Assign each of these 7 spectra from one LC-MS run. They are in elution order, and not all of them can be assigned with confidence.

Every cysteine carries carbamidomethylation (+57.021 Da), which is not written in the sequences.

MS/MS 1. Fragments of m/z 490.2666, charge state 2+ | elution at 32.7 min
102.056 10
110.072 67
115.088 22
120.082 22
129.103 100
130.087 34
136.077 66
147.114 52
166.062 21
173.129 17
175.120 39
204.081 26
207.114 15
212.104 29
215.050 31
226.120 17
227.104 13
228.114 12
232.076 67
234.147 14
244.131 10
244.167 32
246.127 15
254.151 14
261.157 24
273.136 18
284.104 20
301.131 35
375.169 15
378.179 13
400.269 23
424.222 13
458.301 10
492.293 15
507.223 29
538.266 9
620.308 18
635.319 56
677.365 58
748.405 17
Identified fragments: none
Suggested sequence: no peptide assigned

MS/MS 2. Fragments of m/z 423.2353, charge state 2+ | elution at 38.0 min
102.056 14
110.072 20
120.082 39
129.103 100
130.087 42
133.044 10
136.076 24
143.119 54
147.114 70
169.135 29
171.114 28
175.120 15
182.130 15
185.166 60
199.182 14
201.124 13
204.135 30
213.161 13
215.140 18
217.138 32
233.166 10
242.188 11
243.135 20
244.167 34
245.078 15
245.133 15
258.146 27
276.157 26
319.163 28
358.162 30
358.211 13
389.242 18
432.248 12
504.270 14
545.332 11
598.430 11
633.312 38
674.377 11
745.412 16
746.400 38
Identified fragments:
y1 +K: 147.114
y2 +E: 276.157
y3 +I: 389.242
y4 +D: 504.270
y5 +E: 633.312
y6 +L: 746.400
b2 +VL: 213.161
y1-H2O: 129.103
y1-NH3: 130.087
y2-H2O: 258.146
a2: 185.166
int(LED): 358.162
imm(E): 102.056
Suggested sequence: VLEDIEK
Confidence: 99%
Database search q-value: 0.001; Organism: Candida albicans

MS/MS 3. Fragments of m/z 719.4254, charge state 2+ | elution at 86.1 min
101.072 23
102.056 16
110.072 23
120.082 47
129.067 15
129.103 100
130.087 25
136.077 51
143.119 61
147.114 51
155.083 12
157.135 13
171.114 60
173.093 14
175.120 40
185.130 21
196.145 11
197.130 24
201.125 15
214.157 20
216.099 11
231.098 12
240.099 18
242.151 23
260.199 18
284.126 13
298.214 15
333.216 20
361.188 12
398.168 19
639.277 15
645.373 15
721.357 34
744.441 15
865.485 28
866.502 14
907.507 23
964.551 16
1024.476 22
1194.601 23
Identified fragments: none
Suggested sequence: unknown

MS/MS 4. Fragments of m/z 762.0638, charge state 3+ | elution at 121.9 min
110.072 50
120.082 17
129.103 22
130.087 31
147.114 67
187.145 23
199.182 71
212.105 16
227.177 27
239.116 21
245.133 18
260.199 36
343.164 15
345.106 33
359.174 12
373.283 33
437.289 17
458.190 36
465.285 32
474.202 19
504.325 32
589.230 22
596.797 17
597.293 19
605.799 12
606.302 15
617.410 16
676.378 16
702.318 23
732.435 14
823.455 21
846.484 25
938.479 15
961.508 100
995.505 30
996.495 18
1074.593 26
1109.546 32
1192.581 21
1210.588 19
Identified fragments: none
Suggested sequence: not identified

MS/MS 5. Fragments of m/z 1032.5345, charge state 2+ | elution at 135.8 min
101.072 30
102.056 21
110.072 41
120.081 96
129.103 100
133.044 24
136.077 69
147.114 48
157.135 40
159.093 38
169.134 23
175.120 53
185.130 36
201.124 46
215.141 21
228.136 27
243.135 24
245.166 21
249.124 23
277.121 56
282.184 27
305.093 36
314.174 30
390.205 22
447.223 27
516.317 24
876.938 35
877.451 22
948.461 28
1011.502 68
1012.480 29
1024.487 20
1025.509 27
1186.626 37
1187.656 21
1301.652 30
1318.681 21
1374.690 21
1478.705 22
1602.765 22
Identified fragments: none
Suggested sequence: no reliable match

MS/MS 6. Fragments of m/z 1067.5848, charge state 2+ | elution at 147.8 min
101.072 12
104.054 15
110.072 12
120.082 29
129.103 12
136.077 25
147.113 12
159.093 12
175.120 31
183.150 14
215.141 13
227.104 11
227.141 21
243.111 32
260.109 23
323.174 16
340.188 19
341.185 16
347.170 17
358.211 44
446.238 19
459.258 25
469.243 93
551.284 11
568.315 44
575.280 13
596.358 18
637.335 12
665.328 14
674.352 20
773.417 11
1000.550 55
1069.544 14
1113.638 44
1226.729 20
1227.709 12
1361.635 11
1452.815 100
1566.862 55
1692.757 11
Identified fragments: none
Suggested sequence: no reliable match

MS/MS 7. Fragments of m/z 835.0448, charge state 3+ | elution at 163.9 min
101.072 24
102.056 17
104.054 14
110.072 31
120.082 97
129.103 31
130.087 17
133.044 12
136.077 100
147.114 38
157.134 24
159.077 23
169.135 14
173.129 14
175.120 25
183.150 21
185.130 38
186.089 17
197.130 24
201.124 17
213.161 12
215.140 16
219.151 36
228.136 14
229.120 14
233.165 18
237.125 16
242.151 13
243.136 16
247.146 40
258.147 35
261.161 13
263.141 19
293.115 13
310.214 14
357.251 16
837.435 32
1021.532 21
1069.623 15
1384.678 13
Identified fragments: none
Suggested sequence: unidentified

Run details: The sample under study is from Candida albicans. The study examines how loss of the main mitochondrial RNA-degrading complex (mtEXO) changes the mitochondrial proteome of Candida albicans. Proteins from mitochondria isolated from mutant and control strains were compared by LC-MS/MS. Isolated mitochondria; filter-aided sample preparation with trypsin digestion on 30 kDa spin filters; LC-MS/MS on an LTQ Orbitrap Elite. Recorded for this sample: material: isolated mitochondria; extract: FASP trypsin digest. The protease here was trypsin. Measured on LTQ Orbitrap Elite (HCD).